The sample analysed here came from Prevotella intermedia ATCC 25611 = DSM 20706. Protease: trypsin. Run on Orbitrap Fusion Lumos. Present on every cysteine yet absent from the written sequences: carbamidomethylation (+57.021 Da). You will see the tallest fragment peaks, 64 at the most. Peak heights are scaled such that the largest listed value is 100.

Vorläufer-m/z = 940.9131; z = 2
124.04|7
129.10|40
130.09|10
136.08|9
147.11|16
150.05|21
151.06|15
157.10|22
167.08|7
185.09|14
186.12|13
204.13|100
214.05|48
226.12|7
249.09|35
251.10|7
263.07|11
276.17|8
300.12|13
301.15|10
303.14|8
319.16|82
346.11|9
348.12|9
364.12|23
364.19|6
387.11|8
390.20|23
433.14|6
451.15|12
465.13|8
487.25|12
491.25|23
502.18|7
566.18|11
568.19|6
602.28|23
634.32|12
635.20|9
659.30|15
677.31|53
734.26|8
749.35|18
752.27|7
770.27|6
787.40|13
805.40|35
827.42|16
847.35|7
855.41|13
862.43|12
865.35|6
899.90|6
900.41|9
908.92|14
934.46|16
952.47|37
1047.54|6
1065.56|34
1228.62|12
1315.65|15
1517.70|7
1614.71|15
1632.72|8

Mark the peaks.
129.10 → y1-H2O
130.09 → y1-NH3
136.08 → imm. Y
147.11 → y1
185.09 → b2-CH4SO
186.12 → y2-H2O
204.13 → y2
249.09 → b2
251.10 → int(SY)
263.07 → int(M[+15.9949]D)
276.17 → int(FK)
300.12 → b3-CH4SO
301.15 → y3-H2O
319.16 → y3
346.11 → b3-H2O
364.12 → b3
364.19 → int(SYL)
390.20 → y4
433.14 → b4-H2O
451.15 → b4
465.13 → int(M[+15.9949]DSD)
491.25 → y5
502.18 → b5-CH4SO
566.18 → b5
602.28 → y6-H2O
635.20 → b6-H2O
659.30 → y7-H2O
677.31 → y7
752.27 → b7-CH4SO
787.40 → y8-H2O
805.40 → y8
865.35 → b8-CH4SO
908.92 → precursor-CH4SO++
934.46 → y9-H2O
952.47 → y9
1047.54 → y10-H2O
1065.56 → y10
1228.62 → y11
1315.65 → y12
1517.70 → y14

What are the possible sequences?
- TM[+15.9949]DSDSYLFKGETAN[+0.9840]GK, confident

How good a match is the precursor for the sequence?
The mass error is -1.6 ppm, as the calculated m/z is 940.9146.

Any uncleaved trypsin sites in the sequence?
1, after K10.

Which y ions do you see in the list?
y1, y2, y3, y4, y5, y7, y8, y9, y10, y11, y12 and y14.

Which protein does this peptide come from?
Uncharacterized protein (CUC04_06410, A0A2G9IH31), residues 1036 to 1052.